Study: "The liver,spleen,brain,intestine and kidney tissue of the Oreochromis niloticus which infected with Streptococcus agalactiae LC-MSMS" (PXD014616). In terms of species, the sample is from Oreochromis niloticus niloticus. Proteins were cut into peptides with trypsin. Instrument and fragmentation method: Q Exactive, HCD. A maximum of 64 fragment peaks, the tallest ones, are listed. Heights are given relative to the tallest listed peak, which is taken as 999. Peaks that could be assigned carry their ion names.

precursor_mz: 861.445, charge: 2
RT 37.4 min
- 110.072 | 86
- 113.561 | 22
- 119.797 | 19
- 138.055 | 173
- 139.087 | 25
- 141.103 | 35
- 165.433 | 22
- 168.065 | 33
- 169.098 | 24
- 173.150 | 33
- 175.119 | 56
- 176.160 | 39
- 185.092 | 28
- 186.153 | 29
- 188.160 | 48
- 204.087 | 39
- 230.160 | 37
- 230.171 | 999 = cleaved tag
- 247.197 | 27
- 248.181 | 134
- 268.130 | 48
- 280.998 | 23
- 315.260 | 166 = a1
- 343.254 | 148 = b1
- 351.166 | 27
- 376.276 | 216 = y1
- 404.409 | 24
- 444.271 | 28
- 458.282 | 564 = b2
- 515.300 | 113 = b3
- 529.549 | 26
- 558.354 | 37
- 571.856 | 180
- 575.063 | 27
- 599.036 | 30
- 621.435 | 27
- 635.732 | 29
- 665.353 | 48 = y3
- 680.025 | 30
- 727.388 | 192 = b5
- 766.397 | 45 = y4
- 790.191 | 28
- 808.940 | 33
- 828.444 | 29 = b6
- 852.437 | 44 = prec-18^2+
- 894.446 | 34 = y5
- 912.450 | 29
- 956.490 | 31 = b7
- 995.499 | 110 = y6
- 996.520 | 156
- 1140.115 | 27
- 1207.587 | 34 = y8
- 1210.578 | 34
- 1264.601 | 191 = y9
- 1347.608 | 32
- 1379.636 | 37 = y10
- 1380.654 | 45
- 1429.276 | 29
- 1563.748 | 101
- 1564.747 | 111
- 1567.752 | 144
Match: [TMT6plex]-LN[Deamidated]GPDTQTC[Carbamidomethyl]EK[TMT6plex] (very strong)
Modified residues: a TMT 6/10/11-plex tag on the N-terminus, deamidation on N2, carbamidomethylation on C9 and a TMT 6/10/11-plex tag on K11 | Matched intensity: 58% | Backbone bonds with an ion: 8 of 10 | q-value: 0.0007 | Protein match: C4b-binding protein alpha chain (LOC100710376, I3KIM0) | Taxon: Oreochromis niloticus | Measured neutral mass: 1720.875 Da | Order not shown by the fragments: P4-D5, C9-E10